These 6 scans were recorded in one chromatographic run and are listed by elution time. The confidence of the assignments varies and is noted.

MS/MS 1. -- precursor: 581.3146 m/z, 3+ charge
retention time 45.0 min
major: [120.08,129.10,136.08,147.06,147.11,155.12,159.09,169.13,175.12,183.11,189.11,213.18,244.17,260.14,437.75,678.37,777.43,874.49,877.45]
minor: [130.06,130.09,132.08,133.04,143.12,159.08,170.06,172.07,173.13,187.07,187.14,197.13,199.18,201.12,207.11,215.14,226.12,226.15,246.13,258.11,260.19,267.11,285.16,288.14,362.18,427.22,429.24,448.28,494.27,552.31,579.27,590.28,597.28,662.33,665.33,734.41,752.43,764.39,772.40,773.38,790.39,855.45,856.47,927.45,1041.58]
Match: KTGPPAVTLSTVEEANK [unlikely]
Ions assigned:
129.10 y1-H2O
130.09 y1-NH3
147.11 y1
552.31 b6
590.28 y5
734.41 b8-H2O
752.43 b8
790.39 y7

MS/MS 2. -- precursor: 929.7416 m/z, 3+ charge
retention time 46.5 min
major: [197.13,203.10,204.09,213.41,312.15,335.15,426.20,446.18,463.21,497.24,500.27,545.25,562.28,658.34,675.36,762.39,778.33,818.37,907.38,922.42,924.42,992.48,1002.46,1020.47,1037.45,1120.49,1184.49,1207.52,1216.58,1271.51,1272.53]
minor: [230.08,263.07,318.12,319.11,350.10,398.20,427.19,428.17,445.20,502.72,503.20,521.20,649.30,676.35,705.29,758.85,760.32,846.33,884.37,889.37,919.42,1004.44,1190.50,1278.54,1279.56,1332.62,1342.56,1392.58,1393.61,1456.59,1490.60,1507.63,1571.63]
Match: TTC[Carbamidomethyl]GTKEEIPVDNASM[Oxidation]DC[Carbamidomethyl]SIVQC[Carbamidomethyl]R [likely]
Ions assigned:
197.13 internal PV
203.10 b2
230.08 internal DN
263.07 internal M[Oxidation]D
312.15 internal PVD
318.12 y2-NH3
319.11 internal TC[Carbamidomethyl]G
335.15 y2
350.10 internal SM[Oxidation]D
426.20 internal PVDN
445.20 y3-H2O
446.18 y3-NH3
463.21 y3
497.24 internal PVDNA
500.27 internal KEEI
503.20 b5-H2O
521.20 b5
545.25 y4-NH3
562.28 y4
649.30 b6
675.36 y5
758.85 b14++
760.32 b7-H2O
762.39 y6
778.33 b7
884.37 y15++
889.37 b8-H2O
907.38 b8
922.42 y7
1002.46 b9-H2O
1020.47 b9
1037.45 y8
1120.49 y9-CH4SO
1184.49 y9
1207.52 y10-CH4SO
1216.58 b11
1271.51 y10
1342.56 y11
1456.59 y12
1507.63 y13-CH4SO
1571.63 y13

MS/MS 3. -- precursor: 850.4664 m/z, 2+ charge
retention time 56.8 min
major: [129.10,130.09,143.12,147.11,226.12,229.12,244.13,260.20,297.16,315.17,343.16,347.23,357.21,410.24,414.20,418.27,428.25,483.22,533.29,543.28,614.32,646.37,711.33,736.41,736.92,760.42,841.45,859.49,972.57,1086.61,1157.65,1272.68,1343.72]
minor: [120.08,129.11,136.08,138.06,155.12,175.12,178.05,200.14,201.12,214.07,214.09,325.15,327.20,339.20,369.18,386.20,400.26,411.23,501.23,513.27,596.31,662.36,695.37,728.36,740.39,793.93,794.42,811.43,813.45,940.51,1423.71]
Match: IDKADANILK[Carbamidomethyl]LDASR [possible]; or IDKADANILKLD[Carbamidomethyl]ASR [unlikely]
Localization is not certain.
Ions assigned (first sequence):
129.11 imm R
175.12 y1
200.14 internal KA
201.12 a2
229.12 b2
244.13 internal DK
315.17 internal DKA
339.20 b3-H2O
357.21 b3
386.20 internal KADA
400.26 a4
410.24 b4-H2O
414.20 internal DANI
428.25 b4
543.28 b5
596.31 b6-H2O
614.32 b6
711.33 b7-NH3
728.36 b7
736.41 y13++
736.92 y13++ isotope
793.93 y14++
813.45 a8
841.45 b8
859.49 y7
972.57 y8
1086.61 y9
1157.65 y10
1272.68 y11
1343.72 y12

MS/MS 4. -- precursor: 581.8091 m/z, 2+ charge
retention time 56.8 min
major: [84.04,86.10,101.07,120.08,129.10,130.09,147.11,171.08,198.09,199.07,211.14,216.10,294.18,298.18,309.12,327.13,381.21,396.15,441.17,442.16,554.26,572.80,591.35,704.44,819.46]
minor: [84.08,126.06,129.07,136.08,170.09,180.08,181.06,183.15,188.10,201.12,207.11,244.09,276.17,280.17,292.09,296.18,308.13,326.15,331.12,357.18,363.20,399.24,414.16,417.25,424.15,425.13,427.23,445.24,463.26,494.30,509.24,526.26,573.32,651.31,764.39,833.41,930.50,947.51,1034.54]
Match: unassigned

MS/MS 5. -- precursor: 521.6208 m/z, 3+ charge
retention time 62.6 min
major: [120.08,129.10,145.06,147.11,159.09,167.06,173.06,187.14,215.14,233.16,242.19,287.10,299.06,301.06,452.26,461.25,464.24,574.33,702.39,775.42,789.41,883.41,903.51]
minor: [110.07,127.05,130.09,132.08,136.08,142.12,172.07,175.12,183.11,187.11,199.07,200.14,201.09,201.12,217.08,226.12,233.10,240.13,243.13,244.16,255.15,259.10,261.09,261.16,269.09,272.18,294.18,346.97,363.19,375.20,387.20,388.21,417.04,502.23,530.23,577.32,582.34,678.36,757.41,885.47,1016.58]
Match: N[Deamidated]GNLFLKPTLTSEK [probable]; or NGN[Deamidated]LFLKPTLTSEK [unlikely]
Localization is not certain.
Molecular formula: C70H115N17O23
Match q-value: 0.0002
Ions assigned (first sequence):
120.08 imm F
129.10 y1-H2O
130.09 y1-NH3
145.06 a2
147.11 y1
173.06 b2
259.10 a3
269.09 b3-H2O
287.10 b3
363.19 y3
375.20 internal NLF
388.21 y7++
452.26 y8++
464.24 y4
530.23 b5-NH3
577.32 y5
582.34 y10++
678.36 y6
757.41 y7-H2O
775.42 y7
885.47 b8
903.51 y8
1016.58 y9

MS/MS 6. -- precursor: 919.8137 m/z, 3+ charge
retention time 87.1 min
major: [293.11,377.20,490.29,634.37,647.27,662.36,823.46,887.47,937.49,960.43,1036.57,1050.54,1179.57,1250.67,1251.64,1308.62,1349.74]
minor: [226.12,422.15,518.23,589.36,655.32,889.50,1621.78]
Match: RTGAYLPGAYEEVVDVVNAYVLTEK at M+1 [confident]
Molecular formula: C125H194N30O40
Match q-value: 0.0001
Ions assigned:
226.12 internal PGA
293.11 internal YE
377.20 y3
422.15 internal YEE
490.29 y4
518.23 internal PGAYE
589.36 y5
634.37 a6
647.27 internal PGAYEE
662.36 b6
823.46 y7
887.47 b9
937.49 y8
1036.57 y9
1050.54 b10
1179.57 b11
1250.67 y11
1308.62 b12
1349.74 y12
1621.78 b15

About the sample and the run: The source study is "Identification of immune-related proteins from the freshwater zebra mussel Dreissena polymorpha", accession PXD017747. The sample was taken from Dreissena polymorpha. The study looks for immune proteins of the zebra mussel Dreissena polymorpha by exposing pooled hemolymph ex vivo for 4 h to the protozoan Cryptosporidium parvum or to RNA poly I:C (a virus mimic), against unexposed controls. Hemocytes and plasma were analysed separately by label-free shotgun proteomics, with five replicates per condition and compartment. The digest was prepared with trypsin. Spectrometer: Q Exactive HF.